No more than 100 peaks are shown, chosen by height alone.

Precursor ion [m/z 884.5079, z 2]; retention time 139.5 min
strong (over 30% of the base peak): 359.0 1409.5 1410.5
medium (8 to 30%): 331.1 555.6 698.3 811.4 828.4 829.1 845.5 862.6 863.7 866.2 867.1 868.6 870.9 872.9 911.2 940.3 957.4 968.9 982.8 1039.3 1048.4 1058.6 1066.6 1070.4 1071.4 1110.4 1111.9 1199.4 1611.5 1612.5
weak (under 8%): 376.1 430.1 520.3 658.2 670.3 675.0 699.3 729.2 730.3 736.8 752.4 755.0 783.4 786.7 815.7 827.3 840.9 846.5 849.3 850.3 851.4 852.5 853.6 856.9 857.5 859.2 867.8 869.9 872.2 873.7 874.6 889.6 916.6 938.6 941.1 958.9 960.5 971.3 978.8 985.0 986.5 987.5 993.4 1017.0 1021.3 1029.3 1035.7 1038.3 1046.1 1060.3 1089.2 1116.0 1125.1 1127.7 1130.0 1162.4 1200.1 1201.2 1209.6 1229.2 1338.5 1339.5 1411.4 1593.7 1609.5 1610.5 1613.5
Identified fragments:
mz,ion
430.1,y4
658.2,y6 +VE
729.2,y7 +A
828.4,y8 +V
957.4,y9 +E
1070.4,y10 +L
1199.4,y11 +E
1409.5,y13 +PL
698.3,b4
811.4,b5 +L
940.3,b6 +E
1039.3,b7 +V
1110.4,b8 +A
1209.6,b9 +V
1338.5,b10 +E
1593.7,b13 +ALA
1021.3,b7-H2O
331.1,a1
670.3,a4
359.0,y3 or b1
699.3,b4 isotope
941.1,b6 isotope
1071.4,y10 isotope
1339.5,b10 isotope
1410.5,y13 isotope
Candidate: (+229.16)-EPLELEVAVEALAR
Est. probability: 99%
Close rivals: n/a
Modifications: a TMT 6/10/11-plex tag on the N-terminus; Calculated monoisotopic mass: 1766.9981 Da; Precursor error: +1.8 ppm; Intensity explained: 42%; Bond coverage: 10 of 13; From protein: Breast cancer anti-estrogen resistance protein 1 (BCAR1, P56945); Taxon: Homo sapiens

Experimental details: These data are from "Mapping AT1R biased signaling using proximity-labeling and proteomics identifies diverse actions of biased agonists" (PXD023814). The sample was prepared from Homo sapiens. The sample: material: cells (streptavidin-enriched proximity-labeled proteins); genotype: doxycycline-inducible AT1R-APEX overexpression; extract: biotin-streptavidin enrichment; method: TMT multiplexed labeling, Orbitrap. The protein sample was treated with trypsin for digestion. Fragmentation by CID. Fragment tolerance: 0.5 m/z.